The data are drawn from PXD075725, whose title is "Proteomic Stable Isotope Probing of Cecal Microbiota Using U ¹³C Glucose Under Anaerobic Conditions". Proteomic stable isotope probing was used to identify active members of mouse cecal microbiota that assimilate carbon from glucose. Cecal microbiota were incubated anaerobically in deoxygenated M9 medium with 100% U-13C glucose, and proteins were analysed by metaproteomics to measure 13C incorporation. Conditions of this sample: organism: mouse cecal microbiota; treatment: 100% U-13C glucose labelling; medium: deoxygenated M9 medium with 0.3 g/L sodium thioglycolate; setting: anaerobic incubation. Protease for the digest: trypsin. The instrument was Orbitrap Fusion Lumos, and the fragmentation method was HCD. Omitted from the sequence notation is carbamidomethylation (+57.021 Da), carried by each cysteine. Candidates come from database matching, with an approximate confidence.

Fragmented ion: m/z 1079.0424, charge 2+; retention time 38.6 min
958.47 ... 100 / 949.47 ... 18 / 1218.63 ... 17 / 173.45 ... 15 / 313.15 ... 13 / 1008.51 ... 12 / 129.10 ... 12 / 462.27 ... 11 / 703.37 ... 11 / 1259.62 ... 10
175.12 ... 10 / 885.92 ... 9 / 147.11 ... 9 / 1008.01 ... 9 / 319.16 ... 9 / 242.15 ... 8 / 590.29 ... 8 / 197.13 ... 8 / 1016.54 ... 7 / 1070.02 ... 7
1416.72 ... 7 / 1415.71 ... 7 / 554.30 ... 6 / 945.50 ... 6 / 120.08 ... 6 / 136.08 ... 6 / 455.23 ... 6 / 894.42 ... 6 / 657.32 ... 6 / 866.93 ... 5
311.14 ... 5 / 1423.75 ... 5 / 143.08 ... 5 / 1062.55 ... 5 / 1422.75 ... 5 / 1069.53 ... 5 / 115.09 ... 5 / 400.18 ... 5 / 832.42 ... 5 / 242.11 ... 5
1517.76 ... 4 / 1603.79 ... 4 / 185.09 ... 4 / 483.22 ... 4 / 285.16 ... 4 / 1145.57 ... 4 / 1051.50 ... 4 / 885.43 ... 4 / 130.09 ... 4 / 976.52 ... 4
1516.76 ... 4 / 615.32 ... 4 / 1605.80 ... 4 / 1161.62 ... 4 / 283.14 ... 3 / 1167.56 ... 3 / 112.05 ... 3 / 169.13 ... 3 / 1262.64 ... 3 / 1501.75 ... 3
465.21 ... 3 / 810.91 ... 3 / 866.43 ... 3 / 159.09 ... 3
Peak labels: 958.47: y19^2 | 949.47: y19-H2O^2 | 313.15: internal-PSGA | 1008.51: y20^2 13C | 129.10: y1-H2O | 703.37: y6 | 1259.62: y11 | 147.11: y1 | 1008.01: y20^2 | 319.16: y3 | 242.15: b3 | 590.29: y5 | 197.13: internal-VP | 1016.54: y9 | 1416.72: y13 13C | 1415.71: y13 | 554.30: b7 | 945.50: y8 | 866.93: y17^2 13C | 143.08: b2 | 115.09: a2 | 400.18: internal-GVNE | 832.42: y7 | 242.11: internal-PSG | 1517.76: y14 13C | 1603.79: y15 | 185.09: internal-PS | 1145.57: y10 | 130.09: y1-NH3 | 1516.76: y14 | 169.13: internal-VP-CO | 866.43: y17^2
Candidate sequences:
* AAVPSGASTGVNEALELRDGDK	confident, 99%
Modified residues: none
Precursor error: -0.3 ppm
Share of listed intensity explained: 64%
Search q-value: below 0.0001
Observed mass: 2156.070 Da